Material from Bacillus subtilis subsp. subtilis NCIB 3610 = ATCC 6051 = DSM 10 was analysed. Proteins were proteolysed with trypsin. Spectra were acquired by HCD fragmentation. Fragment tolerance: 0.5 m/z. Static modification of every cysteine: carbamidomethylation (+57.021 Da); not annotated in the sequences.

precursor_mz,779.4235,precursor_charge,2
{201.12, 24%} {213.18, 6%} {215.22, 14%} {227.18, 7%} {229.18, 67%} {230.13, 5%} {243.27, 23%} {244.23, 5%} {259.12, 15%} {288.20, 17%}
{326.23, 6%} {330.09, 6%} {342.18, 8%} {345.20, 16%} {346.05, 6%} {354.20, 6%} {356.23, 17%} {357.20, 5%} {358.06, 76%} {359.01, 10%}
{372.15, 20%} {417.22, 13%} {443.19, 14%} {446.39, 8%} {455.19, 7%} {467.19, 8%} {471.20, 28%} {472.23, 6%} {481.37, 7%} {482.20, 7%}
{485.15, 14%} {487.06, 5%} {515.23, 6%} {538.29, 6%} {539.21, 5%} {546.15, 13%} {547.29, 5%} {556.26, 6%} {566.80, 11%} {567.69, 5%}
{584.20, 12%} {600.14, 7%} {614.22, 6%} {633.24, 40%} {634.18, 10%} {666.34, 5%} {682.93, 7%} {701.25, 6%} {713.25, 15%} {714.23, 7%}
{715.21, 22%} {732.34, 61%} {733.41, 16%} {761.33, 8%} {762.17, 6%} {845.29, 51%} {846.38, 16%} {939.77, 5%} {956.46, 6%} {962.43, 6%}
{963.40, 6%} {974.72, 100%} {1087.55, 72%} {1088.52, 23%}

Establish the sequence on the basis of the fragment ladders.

A precursor at m/z 779.4235 with charge 2+ means a neutral mass of 1556.832 Da.

y series, C-terminal end first, starting from the mass of water plus a proton (19.018):
y2 288.20: +269.18 = a gap that may be L/I + R (this step gives no order)
y3 417.22: +129.02 = E
y4 546.15: +128.93 = E
y5 633.24: +87.09 = S
y6 732.34: +99.10 = V
y7 845.29: +112.95 = L/I
y8 974.72: +129.43 = E
y9 1087.55: +112.83 = L/I
Intact peptide (MH+) less the final y ion: 470.29 = an open gap

The b ions, taken from the N-terminus, build up from a proton (1.007):
b2 229.18: +228.17 = a gap that may be D + L/I, or E + V, or M + P, or N + N (this step gives no order)
b3 358.06: +128.88 = E
b4 471.20: +113.14 = L/I
b5 584.20: +113.00 = L/I
b6 713.25: +129.05 = E

That gives [228.17 Da]ELLELVSEE[269.18 Da]; these steps do not settle the rest. I and L are not distinguished.

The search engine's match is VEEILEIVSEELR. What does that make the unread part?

228.17: VE, 228.111 by calculation
269.18: LR, 269.185 by calculation
Calculated mass 1556.830 Da; observed 1556.832 Da.

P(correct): 0.99
Ions assigned:
974.72	y8
358.06	b3
1087.55	y9
229.18	b2
732.34	y6
845.29	y7
633.24	y5
471.20	b4
201.12	a2
1088.52	y9 M+1
288.20	y2
846.38	y7 M+1
733.41	y6 M+1
713.25	b6
443.19	a4
546.15	y4
417.22	y3
584.20	b5
634.18	y5 M+1
359.01	b3 M+1
714.23	b6 M+1
956.46	y8-18
472.23	b4 M+1
330.09	a3
556.26	a5
547.29	y4 M+1